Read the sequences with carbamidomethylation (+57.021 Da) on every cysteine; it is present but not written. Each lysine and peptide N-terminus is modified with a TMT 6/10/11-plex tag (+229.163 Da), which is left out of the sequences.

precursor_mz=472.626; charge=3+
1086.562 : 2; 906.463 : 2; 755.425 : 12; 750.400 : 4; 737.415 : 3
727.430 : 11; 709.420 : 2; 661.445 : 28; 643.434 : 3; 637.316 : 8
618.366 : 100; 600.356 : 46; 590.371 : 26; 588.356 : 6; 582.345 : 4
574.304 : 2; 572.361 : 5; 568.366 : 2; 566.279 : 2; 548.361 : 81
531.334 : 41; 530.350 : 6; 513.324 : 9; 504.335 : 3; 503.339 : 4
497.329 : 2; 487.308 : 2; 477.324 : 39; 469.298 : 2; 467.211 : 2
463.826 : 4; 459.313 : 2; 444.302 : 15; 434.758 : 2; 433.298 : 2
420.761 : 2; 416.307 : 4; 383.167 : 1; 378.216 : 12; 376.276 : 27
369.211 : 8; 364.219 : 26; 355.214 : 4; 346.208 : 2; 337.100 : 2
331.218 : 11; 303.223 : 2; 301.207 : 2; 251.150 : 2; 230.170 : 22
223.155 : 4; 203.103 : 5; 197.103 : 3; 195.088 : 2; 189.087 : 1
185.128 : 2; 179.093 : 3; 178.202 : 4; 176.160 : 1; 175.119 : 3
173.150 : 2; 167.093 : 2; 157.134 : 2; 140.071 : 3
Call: TISSHLATK (prob. 99%)
Modifications: only the fixed ones; Formula: C57[13C]8H112N14[15N]2O18; Theoretical neutral mass: 1414.8550 Da; Share of listed intensity explained: 81%; Cleavages seen: 8 of 8; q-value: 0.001; Protein match: Dihydropteridine reductase (Qdpr, Q8BVI4); Position in protein: 113-121; Organism: Mus musculus; Specificity: one end was not made by the enzyme; Stretches of unproven order: none
Peaks accounted for:
1086.562 : 2 ?; 906.463 : 2 ?; 755.425 : 12 b5; 750.400 : 4 ?; 737.415 : 3 b5-H2O
727.430 : 11 a5; 709.420 : 2 ?; 661.445 : 28 y4; 643.434 : 3 y4-H2O; 637.316 : 8 ?
618.366 : 100 b4; 600.356 : 46 b4-H2O; 590.371 : 26 a4; 588.356 : 6 ?; 582.345 : 4 ?
574.304 : 2 ?; 572.361 : 5 ?; 568.366 : 2 ?; 566.279 : 2 ?; 548.361 : 81 y3
531.334 : 41 b3; 530.350 : 6 y3-H2O; 513.324 : 9 b3-H2O; 504.335 : 3 ?; 503.339 : 4 a3
497.329 : 2 ?; 487.308 : 2 ?; 477.324 : 39 y2; 469.298 : 2 ?; 467.211 : 2 ?
463.826 : 4 ?; 459.313 : 2 y2-H2O; 444.302 : 15 b2; 434.758 : 2 b6(2+); 433.298 : 2 ?
420.761 : 2 ?; 416.307 : 4 a2; 383.167 : 1 ?; 378.216 : 12 b5(2+); 376.276 : 27 y1
369.211 : 8 b5-H2O(2+); 364.219 : 26 ?; 355.214 : 4 ?; 346.208 : 2 ?; 337.100 : 2 ?
331.218 : 11 b1; 303.223 : 2 a1; 301.207 : 2 ?; 251.150 : 2 internal HL; 230.170 : 22 intact tag
223.155 : 4 internal HL-CO; 203.103 : 5 ?; 197.103 : 3 ?; 195.088 : 2 ?; 189.087 : 1 ?
185.128 : 2 internal LA; 179.093 : 3 ?; 178.202 : 4 ?; 176.160 : 1 ?; 175.119 : 3 ?
173.150 : 2 ?; 167.093 : 2 ?; 157.134 : 2 internal LA-CO; 140.071 : 3 ?

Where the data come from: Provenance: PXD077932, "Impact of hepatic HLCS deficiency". The sample derives from Mus musculus. Protease used: trypsin. The fragmentation method was HCD, and the measurements were made on Orbitrap Fusion Lumos.